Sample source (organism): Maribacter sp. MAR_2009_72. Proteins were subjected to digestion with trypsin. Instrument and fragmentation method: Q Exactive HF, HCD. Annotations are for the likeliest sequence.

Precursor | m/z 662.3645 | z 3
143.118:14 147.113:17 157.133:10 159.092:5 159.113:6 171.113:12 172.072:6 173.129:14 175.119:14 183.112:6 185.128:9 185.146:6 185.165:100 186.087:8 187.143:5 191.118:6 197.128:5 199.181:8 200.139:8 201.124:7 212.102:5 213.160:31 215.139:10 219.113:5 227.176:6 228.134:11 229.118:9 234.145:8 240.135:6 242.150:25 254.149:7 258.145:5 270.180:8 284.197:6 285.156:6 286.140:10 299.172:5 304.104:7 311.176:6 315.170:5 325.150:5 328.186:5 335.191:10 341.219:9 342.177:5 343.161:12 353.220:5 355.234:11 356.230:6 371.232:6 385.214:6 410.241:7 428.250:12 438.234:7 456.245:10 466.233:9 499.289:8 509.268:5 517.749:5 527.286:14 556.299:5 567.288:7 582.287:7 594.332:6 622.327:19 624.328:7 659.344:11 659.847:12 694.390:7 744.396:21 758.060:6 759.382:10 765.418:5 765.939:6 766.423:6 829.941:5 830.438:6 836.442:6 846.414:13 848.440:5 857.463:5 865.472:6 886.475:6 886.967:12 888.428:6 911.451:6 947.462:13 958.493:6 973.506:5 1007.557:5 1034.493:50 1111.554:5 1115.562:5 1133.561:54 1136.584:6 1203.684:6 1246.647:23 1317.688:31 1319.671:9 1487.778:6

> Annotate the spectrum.
147.113 = y1+ +K; 234.145 = y2+ +S; 335.191 = y3+ +T; 466.233 = y4+ +M; 622.327 = y6+ +GV; 759.382 = y7+ +H; 846.414 = y8+ +S; 947.462 = y9+ +T; 1034.493 = y10+ +S; 517.749 = y10++; 1133.561 = y11+ +V; 567.288 = y11++; 1246.647 = y12+ +I; 1317.688 = y13+ +A; 659.344 = y13++; 1487.778 = y15+ +GI; 744.396 = y15++; 886.967 = y18++ +N(deam)GL; 213.160 = b2+ +VL; 328.186 = b3+ +N(deam); 385.214 = b4+ +G; 159.092 = y3-H2O++; 1115.562 = y11-H2O+; 185.165 = a2+; 143.118 = internal-GL-CO; 157.133 = internal-IA-CO; 171.113 = internal-GL; 185.128 = internal-IA; 201.124 = internal-LN(deam)-CO; 228.134 = internal-GLG; 229.118 = internal-LN(deam); 242.150 = internal-GIA; 284.197 = internal-LGI; 286.140 = internal-LN(deam)G; 341.219 = internal-GLGI; 343.161 = internal-N(deam)GLG; 355.234 = internal-LGIA; 659.847 = y13++ 13C

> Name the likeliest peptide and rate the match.
VLN(deam)GLGIAIVSTSHGVMTSK
ID confidence: very likely
Other contenders: none close

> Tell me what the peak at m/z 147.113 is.
The ion y1+ accounts for m/z 147.113: the last residue (K), charge 1+.

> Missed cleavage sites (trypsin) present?
Count: 0.

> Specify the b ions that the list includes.
b2, b3 and b4.